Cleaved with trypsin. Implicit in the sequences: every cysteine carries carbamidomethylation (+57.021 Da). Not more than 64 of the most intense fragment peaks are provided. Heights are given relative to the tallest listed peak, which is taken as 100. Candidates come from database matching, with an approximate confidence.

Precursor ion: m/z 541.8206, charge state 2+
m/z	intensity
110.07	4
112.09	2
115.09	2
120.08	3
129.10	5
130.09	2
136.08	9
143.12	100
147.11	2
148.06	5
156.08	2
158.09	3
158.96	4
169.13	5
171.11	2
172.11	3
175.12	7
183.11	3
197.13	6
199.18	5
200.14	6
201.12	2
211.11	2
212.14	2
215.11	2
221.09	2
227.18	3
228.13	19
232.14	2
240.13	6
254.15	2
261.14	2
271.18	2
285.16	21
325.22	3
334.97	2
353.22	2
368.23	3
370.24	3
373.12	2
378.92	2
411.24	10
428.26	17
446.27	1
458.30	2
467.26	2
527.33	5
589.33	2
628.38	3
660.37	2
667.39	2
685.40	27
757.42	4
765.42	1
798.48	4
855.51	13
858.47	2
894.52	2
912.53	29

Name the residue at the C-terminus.
R, arginine.

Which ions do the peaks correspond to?
175.12 (y1 +R), 232.14 (y2 +G), 685.40 (y6), 798.48 (y7 +L), 912.53 (y8 +N), 171.11 (b2 +GL), 285.16 (b3 +N), 158.09 (y1-NH3), 215.11 (y2-NH3), 667.39 (y6-H2O), 894.52 (y8-H2O), 143.12 (a2), 200.14 (int. LN-CO), 228.13 (int. LN), 112.09 (imm(R-NH3))

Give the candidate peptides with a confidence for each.
GLNLKVEPGR
Reliability: 90%
Could also be: GLNLKEVPGR - 5%
The order of two neighbouring residues is in doubt.

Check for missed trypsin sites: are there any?
Uncut after K5; total 1.